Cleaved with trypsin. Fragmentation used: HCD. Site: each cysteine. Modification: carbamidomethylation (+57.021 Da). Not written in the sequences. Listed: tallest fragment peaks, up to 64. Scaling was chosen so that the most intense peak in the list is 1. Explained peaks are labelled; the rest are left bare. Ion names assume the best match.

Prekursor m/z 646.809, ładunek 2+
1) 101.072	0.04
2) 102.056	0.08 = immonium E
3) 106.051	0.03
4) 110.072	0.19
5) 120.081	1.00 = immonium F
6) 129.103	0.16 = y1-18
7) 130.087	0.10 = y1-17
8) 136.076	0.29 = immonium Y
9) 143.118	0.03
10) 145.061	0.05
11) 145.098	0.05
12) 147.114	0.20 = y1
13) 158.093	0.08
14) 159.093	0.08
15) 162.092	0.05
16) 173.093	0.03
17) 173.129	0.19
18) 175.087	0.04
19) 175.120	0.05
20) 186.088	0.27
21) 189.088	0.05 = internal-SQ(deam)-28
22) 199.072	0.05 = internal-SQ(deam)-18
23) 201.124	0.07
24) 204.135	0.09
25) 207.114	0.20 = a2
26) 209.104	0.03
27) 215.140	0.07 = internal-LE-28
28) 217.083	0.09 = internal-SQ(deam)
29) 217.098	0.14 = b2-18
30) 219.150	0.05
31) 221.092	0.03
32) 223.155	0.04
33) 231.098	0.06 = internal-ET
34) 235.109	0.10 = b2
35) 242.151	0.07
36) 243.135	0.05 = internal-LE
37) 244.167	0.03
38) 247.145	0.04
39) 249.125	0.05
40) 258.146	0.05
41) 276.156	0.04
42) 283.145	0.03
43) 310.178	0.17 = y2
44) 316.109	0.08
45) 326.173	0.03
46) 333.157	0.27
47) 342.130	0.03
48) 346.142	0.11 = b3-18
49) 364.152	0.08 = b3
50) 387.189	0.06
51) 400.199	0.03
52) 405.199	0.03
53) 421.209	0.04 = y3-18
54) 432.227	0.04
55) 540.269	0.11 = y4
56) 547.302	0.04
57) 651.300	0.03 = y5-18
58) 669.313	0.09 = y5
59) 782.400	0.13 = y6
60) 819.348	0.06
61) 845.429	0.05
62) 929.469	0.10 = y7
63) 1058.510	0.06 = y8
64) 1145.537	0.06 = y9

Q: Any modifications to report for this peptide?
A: Yes, deamidation on Q3.

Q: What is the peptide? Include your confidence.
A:
1. FSQ(deam)FLETEYK	very strong, 99%